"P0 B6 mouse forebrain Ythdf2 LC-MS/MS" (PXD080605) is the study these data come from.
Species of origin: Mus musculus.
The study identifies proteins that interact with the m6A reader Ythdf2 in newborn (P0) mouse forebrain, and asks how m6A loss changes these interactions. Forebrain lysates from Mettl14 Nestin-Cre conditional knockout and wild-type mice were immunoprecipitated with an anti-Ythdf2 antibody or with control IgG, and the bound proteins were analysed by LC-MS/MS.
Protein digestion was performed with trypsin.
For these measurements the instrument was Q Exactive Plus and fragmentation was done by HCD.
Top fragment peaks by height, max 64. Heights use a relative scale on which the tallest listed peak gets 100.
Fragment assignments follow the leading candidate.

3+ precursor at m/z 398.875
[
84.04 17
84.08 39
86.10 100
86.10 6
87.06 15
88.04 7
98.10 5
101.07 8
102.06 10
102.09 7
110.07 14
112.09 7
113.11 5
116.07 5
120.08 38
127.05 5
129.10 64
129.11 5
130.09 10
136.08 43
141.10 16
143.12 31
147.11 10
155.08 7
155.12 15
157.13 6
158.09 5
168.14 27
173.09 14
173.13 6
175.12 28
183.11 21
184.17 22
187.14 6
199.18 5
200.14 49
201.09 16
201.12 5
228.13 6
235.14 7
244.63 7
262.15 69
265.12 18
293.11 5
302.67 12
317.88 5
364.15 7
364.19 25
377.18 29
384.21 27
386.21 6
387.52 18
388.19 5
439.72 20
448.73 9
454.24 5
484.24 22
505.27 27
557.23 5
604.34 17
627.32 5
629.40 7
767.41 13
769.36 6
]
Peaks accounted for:
* 175.12 = y1
* 262.15 = y2
* 377.18 = y3
* 505.27 = y4
* 604.34 = y5
* 302.67 = y5++
* 767.41 = y6
* 384.21 = y6++
* 448.73 = y7++
* 484.24 = y8++
* 228.13 = b2
* 158.09 = y1-NH3
* 244.63 = y4-NH3++
* 439.72 = y7-H2O++
* 87.06 = a1
* 200.14 = a2
* 173.09 = int AE-CO
* 201.09 = int AE
* 265.12 = int EY-CO
* 293.11 = int EY
* 364.15 = int AEY
* 84.04 = Imm-E-H2O
* 84.08 = Imm-K-NH3
* 86.10 = Imm-L/I
* 88.04 = Imm-D
* 102.06 = Imm-E
* 112.09 = Imm-R-NH3
* 136.08 = Imm-Y
ID: NLAEYVKDSR (confident, 99%)
Monoisotopic mass: 1193.6041 Da
Explained intensity: 59%
Order not shown by the fragments: N1-L2